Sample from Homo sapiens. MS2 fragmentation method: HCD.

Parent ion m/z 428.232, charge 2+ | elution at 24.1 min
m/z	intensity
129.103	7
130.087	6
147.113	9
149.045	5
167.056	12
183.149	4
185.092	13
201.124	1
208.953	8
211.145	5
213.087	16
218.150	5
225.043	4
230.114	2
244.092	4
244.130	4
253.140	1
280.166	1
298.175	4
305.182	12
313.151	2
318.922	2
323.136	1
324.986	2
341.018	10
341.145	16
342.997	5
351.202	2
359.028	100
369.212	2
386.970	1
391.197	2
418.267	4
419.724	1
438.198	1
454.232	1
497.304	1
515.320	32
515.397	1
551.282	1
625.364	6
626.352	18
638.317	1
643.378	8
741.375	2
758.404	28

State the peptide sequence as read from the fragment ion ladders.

At charge 2+, a precursor m/z of 428.232 gives a neutral mass of 854.449 Da.

We read the y series from the C-terminus, starting from water plus a proton (19.018):
y1 147.113: +128.095 = K
y2 218.150: +71.037 = A
y3 305.182: +87.032 = S
y4 418.267: +113.085 = L/I
y5 515.320: +97.053 = P
y6 643.378: +128.058 = Q
y7 758.404: +115.026 = D
Step from the last y ion to MH+: 97.05 = P

b ladder from the N-terminus, baseline proton = 1.007:
b2 213.087: +212.080 = a gap, perhaps D + P
b3 341.145: +128.058 = Q
b4 438.198: +97.053 = P
b5 551.282: +113.084 = L/I
b6 638.317: +87.035 = S
From: last b ion; to: whole peptide (MH+ - H2O); difference: 199.13 = a gap, perhaps A + K

The matched peptide is PDQPLSAK, calculated mass 854.450 Da. Note that the steps do not separate L from I.

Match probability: 99%
Annotated peaks: 129.103 y1-18, 130.087 y1-17, 147.113 y1, 183.149 int. PL-28, 185.092 a2, 201.124 y2-17, 211.145 int. PL, 213.087 b2, 218.150 y2, 244.092 int. DQ, 280.166 int. PLS-18, 298.175 int. PLS, 305.182 y3, 313.151 a3, 323.136 b3-18, 341.145 b3, 369.212 int. PLSA, 418.267 y4, 419.724 prec-17(2+), 438.198 b4, 454.232 int. DQPL, 497.304 y5-18, 515.320 y5, 551.282 b5, 625.364 y6-18, 626.352 y6-17, 638.317 b6, 643.378 y6, 741.375 y7-17, 758.404 y7